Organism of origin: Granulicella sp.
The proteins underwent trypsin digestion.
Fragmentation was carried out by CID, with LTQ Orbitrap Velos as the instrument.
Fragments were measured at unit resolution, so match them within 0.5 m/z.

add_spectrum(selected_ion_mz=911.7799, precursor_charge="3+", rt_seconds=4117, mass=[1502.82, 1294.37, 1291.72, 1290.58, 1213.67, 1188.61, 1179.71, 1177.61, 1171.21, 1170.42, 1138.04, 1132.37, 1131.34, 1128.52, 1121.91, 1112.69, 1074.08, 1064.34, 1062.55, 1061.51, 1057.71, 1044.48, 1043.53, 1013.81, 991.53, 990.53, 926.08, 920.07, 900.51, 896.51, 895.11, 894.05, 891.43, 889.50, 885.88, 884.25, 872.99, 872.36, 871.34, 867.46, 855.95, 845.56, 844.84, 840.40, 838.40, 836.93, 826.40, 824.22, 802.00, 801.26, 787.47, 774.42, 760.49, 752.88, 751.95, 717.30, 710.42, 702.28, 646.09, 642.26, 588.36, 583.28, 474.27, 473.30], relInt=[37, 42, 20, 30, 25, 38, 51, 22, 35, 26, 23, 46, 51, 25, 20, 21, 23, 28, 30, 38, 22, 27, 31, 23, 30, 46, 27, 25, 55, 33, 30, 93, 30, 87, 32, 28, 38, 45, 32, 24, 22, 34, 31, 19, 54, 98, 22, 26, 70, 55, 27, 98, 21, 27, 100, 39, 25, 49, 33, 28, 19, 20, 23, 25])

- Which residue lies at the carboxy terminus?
  That is lysine (K).

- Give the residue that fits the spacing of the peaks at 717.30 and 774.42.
  For a gap of 57.12, the match is glycine (G), with residue mass 57.02.

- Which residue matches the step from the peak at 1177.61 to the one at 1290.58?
  The step is 112.97; leucine or isoleucine (L/I) has residue mass 113.08 and matches it.

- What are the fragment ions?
  y4 = 473.30, b6 = 588.36, b7-NH3 = 642.26, b13 2+ = 646.09, b14 2+ = 702.28, y6 = 717.30, b15 2+ = 751.95, y7 = 774.42, b8 = 787.47, b16 2+ = 801.26, b17 2+ = 836.93, b18 2+ = 872.36, y8 = 889.50, y18 2+ = 900.51, y9 = 990.53, y9 isotope = 991.53, b22 2+ = 1057.71, y10 = 1061.51, y10 isotope = 1062.55, b23 2+ = 1131.34, y23 2+ = 1138.04, b12 = 1177.61, b24 2+ = 1179.71, y12-H2O = 1213.67, b13 = 1290.58, b13 isotope = 1291.72, b26 2+ = 1294.37, b15 = 1502.82

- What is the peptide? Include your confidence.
  NMITGAAQM[+15.9949]DGAILVVAATDGPM[+15.9949]PQTK
Posterior probability: 95%